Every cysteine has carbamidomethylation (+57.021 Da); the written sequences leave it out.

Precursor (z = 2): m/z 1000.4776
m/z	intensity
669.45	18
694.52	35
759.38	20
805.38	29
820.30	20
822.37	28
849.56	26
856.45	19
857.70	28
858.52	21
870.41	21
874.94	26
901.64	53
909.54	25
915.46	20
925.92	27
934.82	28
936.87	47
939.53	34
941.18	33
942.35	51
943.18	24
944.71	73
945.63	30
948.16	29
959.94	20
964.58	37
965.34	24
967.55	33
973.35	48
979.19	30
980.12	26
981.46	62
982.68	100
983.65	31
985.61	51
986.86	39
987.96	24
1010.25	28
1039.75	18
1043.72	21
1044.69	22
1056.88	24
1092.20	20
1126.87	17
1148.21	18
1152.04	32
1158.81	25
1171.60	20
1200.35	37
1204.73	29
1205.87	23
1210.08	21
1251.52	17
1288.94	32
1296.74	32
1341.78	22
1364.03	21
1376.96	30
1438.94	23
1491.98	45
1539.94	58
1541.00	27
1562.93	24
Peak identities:
694.52 → y7+
857.70 → y8+ +Y
944.71 → y9+ +S
1043.72 → y10+ +V
1158.81 → y11+ +D
1376.96 → y12+ +W(diox)
1539.94 → y13+ +Y
820.30 → y14++ +V
901.64 → y15++ +Y
1056.88 → b8+
1364.03 → b11+ +SYG
1491.98 → b13+ +GA
1562.93 → b14+ +A
939.53 → b7-H2O+
945.63 → y9+ M+1
1541.00 → y13+ M+1
Peptide call: VVYVYW(diox)DVSYGGAAQYK
Conf.: 90%
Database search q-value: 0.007
Protein: Uncharacterized protein (SELMODRAFT_448733, D8T9T4)
Precursor neutral mass: 1998.941 Da

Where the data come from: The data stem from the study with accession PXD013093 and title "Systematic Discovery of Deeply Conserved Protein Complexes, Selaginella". The sample comes from Selaginella moellendorffii. Sample conditions: run type: fraction series; material: green tissue; extract: native protein extract, size exclusion chromatography; fraction: SEC fraction 33. Enzyme: trypsin. For these measurements the instrument was Orbitrap Fusion Lumos. Fragment tolerance: 0.5 m/z.